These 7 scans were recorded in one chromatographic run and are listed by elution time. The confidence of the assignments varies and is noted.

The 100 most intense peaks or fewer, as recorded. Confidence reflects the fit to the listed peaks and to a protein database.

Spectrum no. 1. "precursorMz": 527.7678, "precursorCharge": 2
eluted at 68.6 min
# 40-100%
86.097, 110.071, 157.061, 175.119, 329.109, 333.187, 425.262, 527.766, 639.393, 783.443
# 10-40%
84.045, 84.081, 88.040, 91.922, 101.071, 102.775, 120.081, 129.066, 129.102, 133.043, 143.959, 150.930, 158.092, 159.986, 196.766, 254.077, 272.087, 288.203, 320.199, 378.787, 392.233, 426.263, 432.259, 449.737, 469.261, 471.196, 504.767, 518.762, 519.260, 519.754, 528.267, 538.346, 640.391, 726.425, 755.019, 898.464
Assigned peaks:
- 84.045: imm Q-NH3
- 86.097: imm L/I
- 88.040: imm D
- 101.071: imm Q
- 110.071: imm H
- 129.066: a1
- 157.061: b1
- 158.092: y1-NH3
- 175.119: y1
- 254.077: b2-H2O
- 272.087: b2
- 288.203: y2
- 320.199: y5(2+)
- 329.109: b3
- 425.262: y3
- 426.263: y3 13C
- 449.737: y8(2+)
- 518.762: precursor-H2O(2+)
- 519.260: precursor-H2O(2+) 13C
- 527.766: precursor(2+)
- 528.267: precursor(2+) 13C
- 538.346: y4
- 639.393: y5
- 640.391: y5 13C
- 726.425: y6
- 783.443: y7
Top hit: [Formyl]-QDGSTIHIR
Probability: 0.90

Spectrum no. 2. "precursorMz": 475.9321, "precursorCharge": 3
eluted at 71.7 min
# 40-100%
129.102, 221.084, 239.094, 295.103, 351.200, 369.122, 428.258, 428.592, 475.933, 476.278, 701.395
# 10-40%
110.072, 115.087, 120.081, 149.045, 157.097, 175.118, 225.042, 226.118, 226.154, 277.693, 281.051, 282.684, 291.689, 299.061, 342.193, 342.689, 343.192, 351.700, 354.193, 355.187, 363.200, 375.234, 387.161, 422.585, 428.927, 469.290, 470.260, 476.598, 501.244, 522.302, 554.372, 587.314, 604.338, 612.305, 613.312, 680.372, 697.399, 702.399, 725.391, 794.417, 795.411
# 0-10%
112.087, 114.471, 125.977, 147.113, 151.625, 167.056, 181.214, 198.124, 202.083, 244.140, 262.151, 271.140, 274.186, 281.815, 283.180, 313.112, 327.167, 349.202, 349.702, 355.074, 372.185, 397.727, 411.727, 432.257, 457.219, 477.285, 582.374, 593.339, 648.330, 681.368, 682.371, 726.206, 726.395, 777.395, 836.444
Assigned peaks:
- 112.087: imm R-NH3
- 175.118: y1
- 244.140: y2-H2O
- 262.151: y2
- 327.167: int(PQT)
- 342.193: y6-H2O(2+)
- 342.689: y6-NH3(2+)
- 343.192: y6-NH3(2+) 13C
- 351.200: y6(2+)
- 351.700: y6(2+) 13C
- 354.193: b6-H2O(2+)
- 363.200: b6(2+)
- 375.234: y3
- 387.161: b3
- 411.727: b7(2+)
- 428.258: y11(3+)
- 428.592: y11(3+) 13C
- 428.927: y11(3+) 13C2
- 469.290: int(SRPK)
- 470.260: precursor-NH3(3+)
- 475.933: precursor(3+)
- 587.314: y5-NH3
- 604.338: y5
- 612.305: b5
- 613.312: b5 13C
- 697.399: a6
- 701.395: y6
- 702.399: y6 13C
- 725.391: b6
- 726.395: b6 13C
Top hit: [Formyl]-DSRPKLPQTLSR
Probability: 0.45
Runners-up: DS[Formyl]RPKLPQTLSR, 0.30
The doubt is over which residue is modified.

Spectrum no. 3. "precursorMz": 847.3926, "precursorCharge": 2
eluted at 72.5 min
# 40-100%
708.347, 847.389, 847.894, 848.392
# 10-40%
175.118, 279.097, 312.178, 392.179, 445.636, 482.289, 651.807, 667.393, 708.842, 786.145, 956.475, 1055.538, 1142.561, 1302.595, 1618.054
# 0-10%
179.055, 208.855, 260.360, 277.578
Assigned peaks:
- 175.118: y1
- 279.097: b2
- 312.178: y2
- 392.179: b3
- 482.289: y4
- 651.807: y11(2+)
- 667.393: y6
- 708.347: y12(2+)
- 708.842: y12(2+) 13C
- 847.389: precursor(2+)
- 847.894: precursor(2+) 13C
- 848.392: precursor(2+) 13C2
- 956.475: y8
- 1055.538: y9
- 1142.561: y10
- 1302.595: y11
Top hit: YDLC[Carbamidomethyl]SVC[Carbamidomethyl]EGKGLHR
Probability: 0.99

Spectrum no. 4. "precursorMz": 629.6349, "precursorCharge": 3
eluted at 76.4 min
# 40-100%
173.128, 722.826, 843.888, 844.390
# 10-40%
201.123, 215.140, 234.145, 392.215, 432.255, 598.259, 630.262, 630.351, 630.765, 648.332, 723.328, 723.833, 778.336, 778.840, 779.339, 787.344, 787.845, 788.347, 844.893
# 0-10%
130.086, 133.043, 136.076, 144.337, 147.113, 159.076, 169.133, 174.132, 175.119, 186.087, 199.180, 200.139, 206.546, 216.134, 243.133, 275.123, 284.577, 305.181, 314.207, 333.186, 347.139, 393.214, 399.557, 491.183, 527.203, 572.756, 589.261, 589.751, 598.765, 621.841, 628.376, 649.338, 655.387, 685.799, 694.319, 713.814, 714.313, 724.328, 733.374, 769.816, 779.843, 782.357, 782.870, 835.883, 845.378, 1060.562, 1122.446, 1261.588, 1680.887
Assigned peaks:
- 130.086: y1-NH3
- 136.076: imm Y
- 147.113: y1
- 159.076: int(SA)
- 173.128: a2
- 174.132: a2 13C
- 186.087: int(GQ)
- 201.123: b2
- 215.140: int(LE-CO)
- 216.134: y2-H2O
- 234.145: y2
- 243.133: int(LE)
- 305.181: y3
- 314.207: b3
- 392.215: y4
- 685.799: y12-NH3(2+)
- 694.319: y12(2+)
- 713.814: y13-H2O(2+)
- 714.313: y13-NH3(2+)
- 722.826: y13(2+)
- 723.328: y13(2+) 13C
- 723.833: y13(2+) 13C2
- 778.336: y14-H2O(2+)
- 778.840: y14-NH3(2+)
- 779.339: y14-NH3(2+) 13C
- 779.843: y14-NH3(2+) 13C2
- 787.344: y14(2+)
- 787.845: y14(2+) 13C
- 788.347: y14(2+) 13C2
- 843.888: y15(2+)
- 844.390: y15(2+) 13C
- 844.893: y15(2+) 13C2
Top hit: SLLEGQED[Dehydrated]HYNNLSASK
Probability: 0.65
Runners-up: SLLEGQE[Dehydrated]DHYNNLSASK, 0.20
The doubt is over which residue is modified.

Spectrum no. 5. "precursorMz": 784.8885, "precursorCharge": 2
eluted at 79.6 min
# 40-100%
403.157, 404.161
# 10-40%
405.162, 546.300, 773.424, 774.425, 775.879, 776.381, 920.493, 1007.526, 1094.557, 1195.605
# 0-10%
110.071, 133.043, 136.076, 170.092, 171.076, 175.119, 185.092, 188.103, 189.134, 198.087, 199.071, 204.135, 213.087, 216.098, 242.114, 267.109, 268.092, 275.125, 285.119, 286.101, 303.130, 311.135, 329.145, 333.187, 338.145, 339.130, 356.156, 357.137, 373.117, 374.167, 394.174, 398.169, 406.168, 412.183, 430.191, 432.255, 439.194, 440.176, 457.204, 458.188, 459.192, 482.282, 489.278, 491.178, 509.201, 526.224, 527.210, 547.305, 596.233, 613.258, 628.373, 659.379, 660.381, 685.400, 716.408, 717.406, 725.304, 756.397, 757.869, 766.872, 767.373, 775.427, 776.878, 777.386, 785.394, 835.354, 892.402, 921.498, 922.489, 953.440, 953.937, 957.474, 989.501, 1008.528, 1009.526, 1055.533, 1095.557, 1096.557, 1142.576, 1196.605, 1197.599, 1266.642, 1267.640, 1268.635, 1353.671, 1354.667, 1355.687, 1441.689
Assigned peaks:
- 188.103: a2
- 189.134: y1
- 198.087: b2-H2O
- 199.071: b2-NH3
- 216.098: b2
- 285.119: b3-H2O
- 286.101: b3-NH3
- 303.130: b3
- 356.156: b4-H2O
- 357.137: b4-NH3
- 374.167: b4
- 432.255: y4
- 457.204: b5-H2O
- 458.188: b5-NH3
- 459.192: b5-NH3 13C
- 489.278: y5
- 546.300: y6
- 547.305: y6 13C
- 659.379: y7
- 660.381: y7 13C
- 716.408: y8
- 717.406: y8 13C
- 756.397: y9-NH3
- 773.424: y9
- 774.425: y9 13C
- 775.427: y9 13C2
- 775.879: precursor-H2O(2+)
- 776.381: precursor-NH3(2+)
- 776.878: precursor-NH3(2+) 13C
- 777.386: precursor-NH3(2+) 13C2
- 835.354: b9-H2O
- 920.493: y10
- 921.498: y10 13C
- 1007.526: y11
- 1008.528: y11 13C
- 1009.526: y11 13C2
- 1094.557: y12
- 1095.557: y12 13C
- 1096.557: y12 13C2
- 1195.605: y13
- 1196.605: y13 13C
- 1197.599: y13 13C2
- 1266.642: y14
- 1267.640: y14 13C
- 1268.635: y14 13C2
- 1353.671: y15
- 1354.667: y15 13C
Top hit: QSSATSSFGGLGGGSVR[Methyl]
Probability: 0.90

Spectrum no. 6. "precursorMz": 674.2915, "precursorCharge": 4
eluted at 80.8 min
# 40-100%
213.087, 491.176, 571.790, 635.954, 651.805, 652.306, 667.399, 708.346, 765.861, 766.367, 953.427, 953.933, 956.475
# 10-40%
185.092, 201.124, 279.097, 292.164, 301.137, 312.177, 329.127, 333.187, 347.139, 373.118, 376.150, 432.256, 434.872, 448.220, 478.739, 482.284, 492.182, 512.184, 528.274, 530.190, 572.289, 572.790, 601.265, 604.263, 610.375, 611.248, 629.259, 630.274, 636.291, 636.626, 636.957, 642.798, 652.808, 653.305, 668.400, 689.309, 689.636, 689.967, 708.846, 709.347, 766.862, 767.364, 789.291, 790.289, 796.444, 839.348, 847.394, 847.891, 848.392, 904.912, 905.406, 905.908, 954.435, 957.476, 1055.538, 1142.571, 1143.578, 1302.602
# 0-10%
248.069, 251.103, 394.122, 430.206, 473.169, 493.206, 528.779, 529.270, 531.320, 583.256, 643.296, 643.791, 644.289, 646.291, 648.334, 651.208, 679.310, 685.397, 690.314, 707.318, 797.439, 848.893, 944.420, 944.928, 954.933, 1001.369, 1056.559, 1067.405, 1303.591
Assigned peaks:
- 185.092: int(PD-CO)
- 213.087: int(PD)
- 248.069: int(C[Carbamidomethyl]S)
- 251.103: int(DY-CO)
- 279.097: int(DY)
- 292.164: b2
- 312.177: y2
- 329.127: int(SVC[Carbamidomethyl]-H2O)
- 347.139: int(SVC[Carbamidomethyl])
- 373.118: int(C[Carbamidomethyl]PD)
- 376.150: int(PDY)
- 394.122: int(DYD)
- 434.872: y11(3+)
- 478.739: y8(2+)
- 482.284: y4
- 491.176: int(PDYD)
- 492.182: int(PDYD) 13C
- 512.184: b4-H2O
- 528.274: y9(2+)
- 528.779: y9(2+) 13C
- 530.190: b4
- 571.790: y10(2+)
- 572.289: y10(2+) 13C
- 572.790: y10(2+) 13C2
- 601.265: a5
- 604.263: int(PDYDL)
- 610.375: y5
- 611.248: b5-H2O
- 629.259: b5
- 635.954: y16(3+)
- 636.291: y16(3+) 13C
- 636.626: y16(3+) 13C2
- 636.957: y16(3+) 13C3
- 642.798: y11-H2O(2+)
- 643.296: y11-H2O(2+) 13C
- 651.805: y11(2+)
- 652.306: y11(2+) 13C
- 652.808: y11(2+) 13C2
- 653.305: y11(2+) 13C3
- 667.399: y6
- 668.400: y6 13C
- 689.309: y17(3+)
- 708.346: y12(2+)
- 708.846: y12(2+) 13C
- 709.347: y12(2+) 13C2
- 765.861: y13(2+)
- 766.367: y13(2+) 13C
- 766.862: y13(2+) 13C2
- 767.364: y13(2+) 13C3
- 789.291: b6
- 790.289: b6 13C
- 796.444: y7
- 847.394: y14(2+)
- 847.891: y14(2+) 13C
- 848.392: y14(2+) 13C2
- 848.893: y14(2+) 13C3
- 904.912: y15(2+)
- 944.420: y16-H2O(2+)
- 944.928: y16-H2O(2+) 13C
- 953.427: y16(2+)
- 953.933: y16(2+) 13C
- 954.435: y16(2+) 13C2
- 954.933: y16(2+) 13C3
- 956.475: y8
- 957.476: y8 13C
- 1001.369: b8
- 1055.538: y9
- 1142.571: y10
- 1143.578: y10 13C
- 1302.602: y11
Top hit: YKC[Trioxidation]SVC[Carbamidomethyl]PDYDLC[Carbamidomethyl]SVC[Carbamidomethyl]EGKGLHR
Probability: 0.85

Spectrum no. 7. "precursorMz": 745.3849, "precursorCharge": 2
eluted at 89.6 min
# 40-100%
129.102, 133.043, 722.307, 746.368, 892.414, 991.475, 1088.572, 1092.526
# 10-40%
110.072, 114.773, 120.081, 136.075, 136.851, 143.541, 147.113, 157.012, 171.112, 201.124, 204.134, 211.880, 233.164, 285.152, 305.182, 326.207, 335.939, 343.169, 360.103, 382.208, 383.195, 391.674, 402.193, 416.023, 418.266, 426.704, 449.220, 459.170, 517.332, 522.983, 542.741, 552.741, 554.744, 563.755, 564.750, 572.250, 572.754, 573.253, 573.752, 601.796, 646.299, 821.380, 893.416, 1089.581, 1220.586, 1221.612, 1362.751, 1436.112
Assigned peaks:
- 136.075: imm Y
- 171.112: b2
- 285.152: int(GVQ)
- 343.169: y3
- 601.796: y11-H2O(2+)
- 722.307: y6
- 821.380: y7
- 892.414: y8
- 893.416: y8 13C
- 991.475: y9
- 1092.526: y10
- 1220.586: y11
Top hit: LGVQTVAVYSEAD[Dehydrated]R
Probability: 0.80

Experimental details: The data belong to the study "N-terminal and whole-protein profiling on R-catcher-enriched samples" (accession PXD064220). The specimen is from Homo sapiens. R-catcher pull-down; lysis in guanidine with TCEP and chloroacetamide; tryptic digestion; high-pH RPLC fractionation concatenated to 12 fractions; nano-LC C18 50 cm, Q Exactive, data-dependent MS/MS. Sample details: material: cell line lysate, R-catcher-enriched proteins; treatment: R-catcher pull-down (N-terminal arginylation binder); extract: whole-protein tryptic digest, high-pH RPLC fractionated; fraction: high-pH fraction 01. The sample was digested using trypsin. Note that the data were acquired on Q Exactive with HCD fragmentation.